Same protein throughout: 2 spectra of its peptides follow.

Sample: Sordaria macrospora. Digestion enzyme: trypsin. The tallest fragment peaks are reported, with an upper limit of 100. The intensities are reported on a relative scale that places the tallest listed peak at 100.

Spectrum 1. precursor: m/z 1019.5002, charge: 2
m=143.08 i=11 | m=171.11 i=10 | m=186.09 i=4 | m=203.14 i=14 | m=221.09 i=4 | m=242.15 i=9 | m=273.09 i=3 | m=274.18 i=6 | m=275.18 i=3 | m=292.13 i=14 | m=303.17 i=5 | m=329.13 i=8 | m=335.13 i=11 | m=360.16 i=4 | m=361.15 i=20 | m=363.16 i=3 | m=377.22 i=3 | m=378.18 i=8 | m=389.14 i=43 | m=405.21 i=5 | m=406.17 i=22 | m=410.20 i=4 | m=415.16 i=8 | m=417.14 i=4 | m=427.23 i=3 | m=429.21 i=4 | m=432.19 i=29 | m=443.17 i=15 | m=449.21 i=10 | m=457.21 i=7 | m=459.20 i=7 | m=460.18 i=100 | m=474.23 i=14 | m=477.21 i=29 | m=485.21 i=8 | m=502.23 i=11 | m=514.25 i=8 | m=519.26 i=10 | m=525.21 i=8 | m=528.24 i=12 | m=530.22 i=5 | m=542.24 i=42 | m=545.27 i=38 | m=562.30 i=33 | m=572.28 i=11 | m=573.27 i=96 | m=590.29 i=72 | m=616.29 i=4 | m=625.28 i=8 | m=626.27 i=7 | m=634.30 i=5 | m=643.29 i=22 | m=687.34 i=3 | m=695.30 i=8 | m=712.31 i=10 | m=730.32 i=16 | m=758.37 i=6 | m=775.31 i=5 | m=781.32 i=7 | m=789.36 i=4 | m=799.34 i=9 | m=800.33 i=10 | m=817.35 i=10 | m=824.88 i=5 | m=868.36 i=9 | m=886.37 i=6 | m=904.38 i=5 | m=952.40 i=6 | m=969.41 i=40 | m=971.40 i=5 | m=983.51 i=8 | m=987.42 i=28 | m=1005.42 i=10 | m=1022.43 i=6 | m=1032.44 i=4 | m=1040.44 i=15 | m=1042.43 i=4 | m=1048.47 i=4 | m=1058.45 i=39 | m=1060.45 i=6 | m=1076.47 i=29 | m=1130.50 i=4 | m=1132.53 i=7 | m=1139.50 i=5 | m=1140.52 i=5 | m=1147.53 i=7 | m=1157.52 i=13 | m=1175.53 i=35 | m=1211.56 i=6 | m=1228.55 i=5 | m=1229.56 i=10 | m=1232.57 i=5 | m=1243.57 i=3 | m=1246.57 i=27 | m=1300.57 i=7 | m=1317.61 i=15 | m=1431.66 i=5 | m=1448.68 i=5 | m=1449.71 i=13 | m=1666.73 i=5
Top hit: ANGYAIPAC[+57.0215]NVTSSSTAVAAL, probability 0.95
Assignments: 186.09 b2, 203.14 y2, 242.15 AVA internal, 274.18 y3, 292.13 GYA internal, 329.13 PAC[+57.0215] internal, 335.13 NGY internal, 378.18 a4, 389.14 b4-NH3, 405.21 GYAI internal, 406.17 b4, 443.17 PAC[+57.0215]N internal, 449.21 a5, 459.20 b5-H2O, 460.18 b5-NH3, 477.21 b5, 542.24 PAC[+57.0215]NV internal, 562.30 a6, 572.28 b6-H2O, 573.27 b6-NH3, 590.29 b6, 643.29 PAC[+57.0215]NVT internal, 687.34 b7, 758.37 b8, 1032.44 b10, 1232.57 b12, 1431.66 y15-NH3, 1448.68 y15

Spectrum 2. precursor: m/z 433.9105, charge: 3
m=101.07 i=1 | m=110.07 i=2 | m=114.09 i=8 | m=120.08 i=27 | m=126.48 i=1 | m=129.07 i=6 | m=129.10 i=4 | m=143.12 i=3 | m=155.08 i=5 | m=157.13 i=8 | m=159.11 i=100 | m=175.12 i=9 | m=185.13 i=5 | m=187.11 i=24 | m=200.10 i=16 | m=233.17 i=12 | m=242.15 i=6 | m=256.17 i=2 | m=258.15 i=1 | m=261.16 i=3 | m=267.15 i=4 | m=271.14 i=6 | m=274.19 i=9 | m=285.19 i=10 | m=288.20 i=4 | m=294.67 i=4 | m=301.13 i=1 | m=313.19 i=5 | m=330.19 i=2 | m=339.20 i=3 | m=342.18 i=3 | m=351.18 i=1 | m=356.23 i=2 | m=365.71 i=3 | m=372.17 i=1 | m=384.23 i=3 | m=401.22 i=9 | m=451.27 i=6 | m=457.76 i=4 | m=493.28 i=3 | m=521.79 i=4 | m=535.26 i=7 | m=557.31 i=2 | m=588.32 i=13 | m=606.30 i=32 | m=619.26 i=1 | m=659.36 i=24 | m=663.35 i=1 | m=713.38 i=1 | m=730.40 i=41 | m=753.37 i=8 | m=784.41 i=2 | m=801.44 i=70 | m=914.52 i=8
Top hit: SVAGAIAAAHYIR, probability 0.99
Assignments: 101.07 AG-CO internal, 110.07 Imm-H, 129.07 AG internal, 157.13 AI-CO internal, 159.11 a2, 175.12 y1, 185.13 AI internal, 187.11 b2, 200.10 AGA internal, 242.15 GAI internal, 256.17 AIA internal, 258.15 b3, 288.20 y2, 294.67 y4++, 301.13 HY internal, 313.19 AGAI internal, 330.19 y5++, 351.18 AAAH internal, 365.71 y6++, 372.17 AHY internal, 401.22 y7++, 451.27 y3, 457.76 y8++, 493.28 y9++, 521.79 y10++, 557.31 y11++, 588.32 y4, 659.36 y5, 713.38 y6-NH3, 730.40 y6, 784.41 y7-NH3, 801.44 y7, 914.52 y8

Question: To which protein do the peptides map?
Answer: Fructose-bisphosphate aldolase (SMACR_08213, A0A8S8ZDL3).

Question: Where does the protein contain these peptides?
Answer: ANGYAIPACNVTSSSTAVAAL (28-48), SVAGAIAAAHYIR (85-97).

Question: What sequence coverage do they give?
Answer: 34/362 residues (9%).